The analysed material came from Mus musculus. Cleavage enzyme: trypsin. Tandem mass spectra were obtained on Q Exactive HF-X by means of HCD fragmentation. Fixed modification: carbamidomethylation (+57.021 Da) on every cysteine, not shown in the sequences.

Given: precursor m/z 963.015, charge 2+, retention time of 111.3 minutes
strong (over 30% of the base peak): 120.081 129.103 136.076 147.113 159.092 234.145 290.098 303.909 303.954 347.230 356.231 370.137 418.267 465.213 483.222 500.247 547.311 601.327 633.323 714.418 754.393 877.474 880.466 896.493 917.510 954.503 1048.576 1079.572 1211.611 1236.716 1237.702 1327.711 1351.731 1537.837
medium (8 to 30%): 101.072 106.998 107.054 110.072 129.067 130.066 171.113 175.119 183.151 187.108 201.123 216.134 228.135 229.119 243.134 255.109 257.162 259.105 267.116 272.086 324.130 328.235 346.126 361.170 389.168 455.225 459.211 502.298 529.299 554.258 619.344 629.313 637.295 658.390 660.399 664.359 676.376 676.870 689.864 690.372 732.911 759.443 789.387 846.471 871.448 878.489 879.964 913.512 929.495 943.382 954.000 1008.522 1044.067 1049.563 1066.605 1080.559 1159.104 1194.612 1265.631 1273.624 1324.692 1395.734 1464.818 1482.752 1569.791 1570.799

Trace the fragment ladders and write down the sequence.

The precursor ion (m/z 963.015, charge 2+) has a neutral mass of 1924.015 Da.

The y series goes from the C-terminus, and its starting value is water plus a proton (19.018):
y1 147.113: +128.095 = K
y2 234.145: +87.032 = S
y3 347.230: +113.085 = L/I
y4 418.267: +71.037 = A
y5 547.311: +129.044 = E
y6 660.399: +113.088 = L/I
y7 846.471: +186.072 = W
y8 917.510: +71.039 = A
y10 1211.611: +294.101 = a gap that fits F + M(+15.99), or M + Y (order open)
y11 1324.692: +113.081 = L/I
y12 1395.734: +71.042 = A
y13 1482.752: +87.018 = S
y14 1569.791: +87.039 = S
From the end of the y ladder to the whole peptide (MH+): 355.23 = an unassigned stretch

b series, reading in from the N-terminus, initial value a proton (1.007):
b? 257.162: +256.155 = a gap that fits K + Q (order open)
b? 356.231: +99.069 = V
b? 601.327: +245.096 = a gap that fits M + N (order open)
b? 714.418: +113.091 = L/I
b? 877.474: +163.056 = Y
b? 1008.522: +131.048 = M
b? 1079.572: +71.050 = A
b? 1265.631: +186.059 = W

Putting the steps together: {256.155}VSSALYMAWLEALSK. This is not a full sequence. Any L could be I.

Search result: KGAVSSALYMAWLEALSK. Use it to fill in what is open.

256.155: KGA, 256.154 by calculation
The peptide's calculated mass is 1924.013 Da.

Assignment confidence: very high
Peak assignments: y(1)-H2O = 129.103; Imm-Y = 136.076; y(1) = 147.113; Imm-W = 159.092; y(2)-H2O = 216.134; internal-GAV = 228.135; y(2) = 234.145; b(3) = 257.162; a(4) = 328.235; y(3) = 347.230; b(4) = 356.231; internal-MAW = 389.168; y(4) = 418.267; internal-AWLE = 500.247; y(5)-H2O = 529.299; y(5) = 547.311; b(7) = 601.327; b(12)^2 = 633.323; y(6) = 660.399; b(13)^2 = 689.864; b(13)^2 13C = 690.372; b(8) = 714.418; b(14)^2 = 754.393; y(7) = 846.471; b(9) = 877.474; y(8) = 917.510; p-H2O^2 = 954.000; p-NH3^2 = 954.503; b(10) = 1008.522; b(11) = 1079.572; y(10) = 1211.611; b(12) = 1265.631; y(11) = 1324.692; y(12) = 1395.734; y(13) = 1482.752; y(14) = 1569.791; y(14) 13C = 1570.799